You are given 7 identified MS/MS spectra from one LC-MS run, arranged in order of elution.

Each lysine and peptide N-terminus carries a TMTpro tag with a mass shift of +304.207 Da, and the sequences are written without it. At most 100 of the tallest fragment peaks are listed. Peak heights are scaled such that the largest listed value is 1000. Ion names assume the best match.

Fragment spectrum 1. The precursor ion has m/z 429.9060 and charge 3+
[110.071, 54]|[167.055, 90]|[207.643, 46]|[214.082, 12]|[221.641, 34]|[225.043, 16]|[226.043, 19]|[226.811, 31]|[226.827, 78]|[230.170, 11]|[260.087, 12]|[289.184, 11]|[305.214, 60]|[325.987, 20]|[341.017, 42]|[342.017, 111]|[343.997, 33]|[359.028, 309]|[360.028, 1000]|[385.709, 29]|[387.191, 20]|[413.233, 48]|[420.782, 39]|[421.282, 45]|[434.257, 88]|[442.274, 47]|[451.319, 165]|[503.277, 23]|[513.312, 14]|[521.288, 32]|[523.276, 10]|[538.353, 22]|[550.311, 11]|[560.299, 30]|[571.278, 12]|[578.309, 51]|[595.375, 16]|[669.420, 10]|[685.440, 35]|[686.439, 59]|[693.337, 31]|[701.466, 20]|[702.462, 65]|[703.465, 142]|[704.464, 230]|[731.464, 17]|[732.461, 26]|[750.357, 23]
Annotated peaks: 451.319 -> y1, 538.353 -> y2, 595.375 -> y3, 434.257 -> b1, 521.288 -> b2, 578.309 -> b3, 693.337 -> b4, 750.357 -> b5, 289.184 -> y3-18^2, 503.277 -> b2-18, 560.299 -> b3-18, 550.311 -> a3, 305.214 -> intact tag
Possible sequences:
* ESGDGSK (confidence 99%)

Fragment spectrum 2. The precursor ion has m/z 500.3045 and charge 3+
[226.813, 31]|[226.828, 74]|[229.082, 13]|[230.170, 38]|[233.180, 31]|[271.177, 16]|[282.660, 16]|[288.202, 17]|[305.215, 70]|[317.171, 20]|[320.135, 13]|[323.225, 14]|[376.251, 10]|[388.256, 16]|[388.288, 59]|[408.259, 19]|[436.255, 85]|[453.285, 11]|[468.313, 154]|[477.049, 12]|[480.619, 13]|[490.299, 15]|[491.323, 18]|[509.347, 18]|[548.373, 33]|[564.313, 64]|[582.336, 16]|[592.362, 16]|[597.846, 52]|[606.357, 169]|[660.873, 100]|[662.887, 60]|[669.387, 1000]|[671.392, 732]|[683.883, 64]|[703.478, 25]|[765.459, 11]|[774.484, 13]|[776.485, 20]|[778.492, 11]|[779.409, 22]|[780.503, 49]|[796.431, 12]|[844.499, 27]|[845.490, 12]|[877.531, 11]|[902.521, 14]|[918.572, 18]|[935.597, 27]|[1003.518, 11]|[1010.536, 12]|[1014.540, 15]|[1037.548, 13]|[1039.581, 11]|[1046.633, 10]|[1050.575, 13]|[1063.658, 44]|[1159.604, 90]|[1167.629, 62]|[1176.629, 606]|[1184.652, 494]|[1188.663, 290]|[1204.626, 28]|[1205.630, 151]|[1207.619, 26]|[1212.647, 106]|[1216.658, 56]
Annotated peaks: 288.202 -> y2, 935.597 -> y5, 1063.658 -> y6, 436.255 -> b1, 564.313 -> b2, 779.409 -> b4, 606.357 -> b5^2, 271.177 -> y2-17, 703.478 -> y3-17, 918.572 -> y5-17, 1046.633 -> y6-17, 597.846 -> b5-17^2, 408.259 -> a1, 305.215 -> intact tag
Possible sequences:
* MQSQKIR (confidence 90%)

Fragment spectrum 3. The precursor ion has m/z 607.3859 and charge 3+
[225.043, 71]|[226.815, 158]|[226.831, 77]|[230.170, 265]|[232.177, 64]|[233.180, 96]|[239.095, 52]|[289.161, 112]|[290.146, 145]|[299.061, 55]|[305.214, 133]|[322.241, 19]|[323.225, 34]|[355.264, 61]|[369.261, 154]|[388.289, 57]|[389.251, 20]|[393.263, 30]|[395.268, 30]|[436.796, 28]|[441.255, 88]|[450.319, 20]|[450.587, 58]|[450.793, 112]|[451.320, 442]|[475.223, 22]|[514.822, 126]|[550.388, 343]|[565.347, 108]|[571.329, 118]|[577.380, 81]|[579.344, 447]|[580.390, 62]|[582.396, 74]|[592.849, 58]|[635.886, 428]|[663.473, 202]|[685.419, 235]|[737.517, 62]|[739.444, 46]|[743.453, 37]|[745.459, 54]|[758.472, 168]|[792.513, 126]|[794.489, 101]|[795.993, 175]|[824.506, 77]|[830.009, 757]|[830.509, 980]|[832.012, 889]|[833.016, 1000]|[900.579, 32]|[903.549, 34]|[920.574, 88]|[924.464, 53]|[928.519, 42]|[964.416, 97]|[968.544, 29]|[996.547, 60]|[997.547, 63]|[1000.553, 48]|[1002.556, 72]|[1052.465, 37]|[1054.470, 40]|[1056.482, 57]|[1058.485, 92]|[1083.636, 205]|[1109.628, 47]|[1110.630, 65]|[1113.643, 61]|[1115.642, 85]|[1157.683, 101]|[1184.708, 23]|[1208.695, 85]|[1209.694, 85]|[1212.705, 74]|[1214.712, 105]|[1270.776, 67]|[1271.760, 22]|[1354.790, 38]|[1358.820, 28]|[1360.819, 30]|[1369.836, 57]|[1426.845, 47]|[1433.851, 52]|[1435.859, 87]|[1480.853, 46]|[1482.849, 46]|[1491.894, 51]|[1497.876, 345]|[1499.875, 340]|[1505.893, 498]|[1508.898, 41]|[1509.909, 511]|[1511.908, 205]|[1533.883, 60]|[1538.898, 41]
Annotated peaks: 451.320 -> y1, 550.388 -> y2, 663.473 -> y3, 792.513 -> y4, 920.574 -> y5, 1083.636 -> y6, 737.517 -> b1, 369.261 -> b1^2, 900.579 -> b2, 450.793 -> b2^2, 514.822 -> b3^2, 1157.683 -> b4, 579.344 -> b4^2, 1270.776 -> b5, 635.886 -> b5^2, 1369.836 -> b6, 685.419 -> b6^2, 903.549 -> y5-17, 305.214 -> intact tag
Possible sequences:
* KYQEIVK (confidence 99%)

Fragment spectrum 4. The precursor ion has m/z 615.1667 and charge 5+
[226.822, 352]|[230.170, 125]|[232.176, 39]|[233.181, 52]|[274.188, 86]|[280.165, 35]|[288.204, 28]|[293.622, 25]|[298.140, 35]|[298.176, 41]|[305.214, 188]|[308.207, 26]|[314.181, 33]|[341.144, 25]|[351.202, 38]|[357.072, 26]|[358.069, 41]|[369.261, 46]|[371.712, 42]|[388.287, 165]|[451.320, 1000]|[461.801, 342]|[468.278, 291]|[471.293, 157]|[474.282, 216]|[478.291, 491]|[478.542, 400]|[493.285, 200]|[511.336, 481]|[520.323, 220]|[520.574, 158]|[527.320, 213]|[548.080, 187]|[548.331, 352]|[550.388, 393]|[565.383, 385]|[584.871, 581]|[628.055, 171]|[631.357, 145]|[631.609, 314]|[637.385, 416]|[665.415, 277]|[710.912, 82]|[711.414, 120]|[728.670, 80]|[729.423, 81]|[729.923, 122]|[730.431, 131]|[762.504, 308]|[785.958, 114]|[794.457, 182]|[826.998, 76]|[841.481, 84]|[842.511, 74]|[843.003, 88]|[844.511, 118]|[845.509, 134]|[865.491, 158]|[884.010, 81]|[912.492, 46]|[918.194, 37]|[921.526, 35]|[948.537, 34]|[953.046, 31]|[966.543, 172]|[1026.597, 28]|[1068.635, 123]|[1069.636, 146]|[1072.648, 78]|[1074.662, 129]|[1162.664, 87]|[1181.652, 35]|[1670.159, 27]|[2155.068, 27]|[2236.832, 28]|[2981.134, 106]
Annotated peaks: 451.320 -> y1, 550.388 -> y2, 665.415 -> y3, 794.457 -> y4, 865.491 -> y5, 966.543 -> y6, 1162.664 -> y8, 884.010 -> y11^2, 369.261 -> b1^2, 461.801 -> b3^2, 511.336 -> b4^2, 584.871 -> b5^2, 710.912 -> b7^2, 474.282 -> b7^3, 493.285 -> b8^3, 637.385 -> b9^3, 841.481 -> b15^3, 948.537 -> y6-18, 280.165 -> internal PVT-18, 298.176 -> internal PVT, 305.214 -> intact tag, 711.414 -> b7^2 isotope
Possible sequences:
* KNAVFHDGKPVTAEDVK (confidence 99%)

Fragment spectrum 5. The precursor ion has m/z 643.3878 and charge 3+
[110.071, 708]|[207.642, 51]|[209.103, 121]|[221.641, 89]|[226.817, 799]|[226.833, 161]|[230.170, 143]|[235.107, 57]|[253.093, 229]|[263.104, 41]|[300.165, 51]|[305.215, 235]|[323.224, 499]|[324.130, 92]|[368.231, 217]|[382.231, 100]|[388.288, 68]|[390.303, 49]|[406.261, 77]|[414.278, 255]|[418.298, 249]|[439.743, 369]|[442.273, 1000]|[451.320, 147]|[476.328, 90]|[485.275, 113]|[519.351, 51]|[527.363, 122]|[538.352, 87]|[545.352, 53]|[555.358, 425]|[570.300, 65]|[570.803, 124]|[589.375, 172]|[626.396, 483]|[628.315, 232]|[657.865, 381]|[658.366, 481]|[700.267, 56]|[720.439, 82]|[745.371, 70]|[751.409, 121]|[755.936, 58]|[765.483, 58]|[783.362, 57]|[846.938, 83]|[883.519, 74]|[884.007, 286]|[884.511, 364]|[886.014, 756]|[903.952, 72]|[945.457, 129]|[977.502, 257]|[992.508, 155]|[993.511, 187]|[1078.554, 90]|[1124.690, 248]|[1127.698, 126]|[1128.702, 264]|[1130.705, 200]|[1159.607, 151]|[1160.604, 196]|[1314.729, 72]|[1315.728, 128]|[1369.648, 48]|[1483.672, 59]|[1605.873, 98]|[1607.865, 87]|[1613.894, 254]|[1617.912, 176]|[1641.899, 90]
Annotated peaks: 751.409 -> y7, 977.502 -> y9, 1078.554 -> y10, 755.936 -> y11^2, 418.298 -> b1, 476.328 -> b3^2, 589.375 -> b5^2, 720.439 -> b7^2, 300.165 -> y3-17, 390.303 -> a1, 305.215 -> intact tag
Possible sequences:
* LKTPEYVATAAR (confidence 90%)

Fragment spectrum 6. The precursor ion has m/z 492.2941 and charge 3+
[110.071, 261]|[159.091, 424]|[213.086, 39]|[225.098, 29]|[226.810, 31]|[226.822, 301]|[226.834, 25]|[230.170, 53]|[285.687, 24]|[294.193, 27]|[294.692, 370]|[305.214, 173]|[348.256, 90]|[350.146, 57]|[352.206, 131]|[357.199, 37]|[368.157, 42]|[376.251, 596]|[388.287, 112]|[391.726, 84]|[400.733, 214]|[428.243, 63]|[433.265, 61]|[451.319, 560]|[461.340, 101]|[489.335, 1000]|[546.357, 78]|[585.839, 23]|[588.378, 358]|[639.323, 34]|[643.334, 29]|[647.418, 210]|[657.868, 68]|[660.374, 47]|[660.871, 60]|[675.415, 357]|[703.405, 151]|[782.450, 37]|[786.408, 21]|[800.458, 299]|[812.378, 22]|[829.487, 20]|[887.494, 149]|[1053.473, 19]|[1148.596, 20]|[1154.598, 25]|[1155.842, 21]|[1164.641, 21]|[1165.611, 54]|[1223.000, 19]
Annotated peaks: 451.319 -> y1, 588.378 -> y2, 294.692 -> y2^2, 703.405 -> y3, 352.206 -> y3^2, 800.458 -> y4, 400.733 -> y4^2, 376.251 -> b1, 489.335 -> b2, 675.415 -> b3, 887.494 -> b5, 782.450 -> y4-18, 391.726 -> y4-18^2, 348.256 -> a1, 461.340 -> a2, 647.418 -> a3, 213.086 -> internal PD, 350.146 -> internal PDH, 110.071 -> immonium H, 159.091 -> immonium W, 305.214 -> intact tag
Possible sequences:
* ALWPDHK (confidence 99%)

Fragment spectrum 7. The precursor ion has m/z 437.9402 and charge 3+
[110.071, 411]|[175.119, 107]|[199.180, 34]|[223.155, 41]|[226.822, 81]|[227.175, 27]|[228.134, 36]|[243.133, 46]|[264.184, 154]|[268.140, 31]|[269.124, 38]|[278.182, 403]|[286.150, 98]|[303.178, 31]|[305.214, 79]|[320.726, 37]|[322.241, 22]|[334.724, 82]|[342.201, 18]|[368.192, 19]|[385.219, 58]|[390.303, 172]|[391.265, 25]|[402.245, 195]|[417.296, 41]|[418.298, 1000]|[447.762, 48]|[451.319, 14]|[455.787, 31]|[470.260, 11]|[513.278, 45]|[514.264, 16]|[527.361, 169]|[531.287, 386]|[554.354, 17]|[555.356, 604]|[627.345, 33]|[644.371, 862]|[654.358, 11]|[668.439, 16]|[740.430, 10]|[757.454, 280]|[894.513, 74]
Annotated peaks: 175.119 -> y1, 303.178 -> y2, 402.245 -> y3, 531.287 -> y4, 644.371 -> y5, 757.454 -> y6, 894.513 -> y7, 447.762 -> y7^2, 418.298 -> b1, 555.356 -> b2, 278.182 -> b2^2, 668.439 -> b3, 334.724 -> b3^2, 391.265 -> b4^2, 455.787 -> b5^2, 286.150 -> y2-17, 385.219 -> y3-17, 513.278 -> y4-18, 514.264 -> y4-17, 627.345 -> y5-17, 740.430 -> y6-17, 390.303 -> a1, 527.361 -> a2, 199.180 -> internal IL-28, 227.175 -> internal IL, 228.134 -> internal VQ, 243.133 -> internal LE, 342.201 -> internal LEV, 470.260 -> internal LEVQ, 110.071 -> immonium H, 305.214 -> intact tag
Possible sequences:
* LHILEVQR (confidence 99%)

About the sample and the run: The sample material stems from Bdellovibrio bacteriovorus HD100. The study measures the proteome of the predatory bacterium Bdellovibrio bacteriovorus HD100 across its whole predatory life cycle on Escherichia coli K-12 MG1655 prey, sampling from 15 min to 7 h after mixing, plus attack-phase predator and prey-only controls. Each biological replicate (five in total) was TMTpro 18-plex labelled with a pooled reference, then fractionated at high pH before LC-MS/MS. Recorded for this sample: strain: HD100 and K-12 MG1655; material: cell pellet; genotype: wild type; medium: Ca/HEPES buffer. Digest: trypsin. Run on Orbitrap Fusion Lumos.